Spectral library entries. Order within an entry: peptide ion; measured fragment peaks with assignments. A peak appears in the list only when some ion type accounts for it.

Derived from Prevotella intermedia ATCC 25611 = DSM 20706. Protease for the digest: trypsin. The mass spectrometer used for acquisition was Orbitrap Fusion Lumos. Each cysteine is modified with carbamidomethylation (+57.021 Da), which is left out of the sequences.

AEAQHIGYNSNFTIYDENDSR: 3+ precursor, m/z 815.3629
1. (120.08 m/z, 21) "immonium F"
2. (136.08 m/z, 12) "immonium Y"
3. (175.12 m/z, 10) "y1"
4. (201.09 m/z, 10) "b2"
5. (262.15 m/z, 22) "y2"
6. (537.24 m/z, 12) "b5"
7. (620.26 m/z, 26) "y5"
8. (650.32 m/z, 9) "b6"
9. (666.80 m/z, 14) "b12^2"
10. (708.81 m/z, 12) "b13-17^2"
11. (735.29 m/z, 30) "y6"
12. (898.35 m/z, 100) "y7"
13. (1011.44 m/z, 39) "y8"
14. (1071.48 m/z, 10) "b10"
15. (1112.49 m/z, 32) "y9"
16. (1185.53 m/z, 16) "b11"
17. (1259.55 m/z, 16) "y10"
Est. probability: 0.99

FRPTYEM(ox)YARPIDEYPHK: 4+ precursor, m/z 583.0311
1. (120.08 m/z, 17) "immonium F"
2. (129.10 m/z, 16) "y1-18"
3. (136.08 m/z, 100) "immonium Y"
4. (147.11 m/z, 19) "y1"
5. (235.12 m/z, 17) "internal PH"
6. (284.17 m/z, 17) "y2"
7. (287.15 m/z, 34) "b2-17"
8. (304.18 m/z, 31) "b2"
9. (381.22 m/z, 51) "y3"
10. (397.70 m/z, 20) "b6^2"
11. (502.28 m/z, 51) "b4"
12. (567.03 m/z, 59) "p-64^4"
13. (567.28 m/z, 47) "p-64^4+i"
14. (613.32 m/z, 48) "y10^2"
15. (637.34 m/z, 20) "a5"
16. (665.34 m/z, 69) "b5"
17. (673.33 m/z, 17) "y5"
18. (685.85 m/z, 19) "y11-18^2"
19. (694.85 m/z, 95) "y11^2"
20. (736.37 m/z, 29) "y12-64^2"
21. (768.37 m/z, 41) "y12^2"
22. (794.38 m/z, 65) "b6"
23. (800.89 m/z, 20) "y13-64^2"
24. (823.88 m/z, 19) "y13-18^2"
25. (828.90 m/z, 18) "b13^2"
26. (832.89 m/z, 22) "y13^2"
27. (893.42 m/z, 17) "b14^2"
Est. probability: 0.99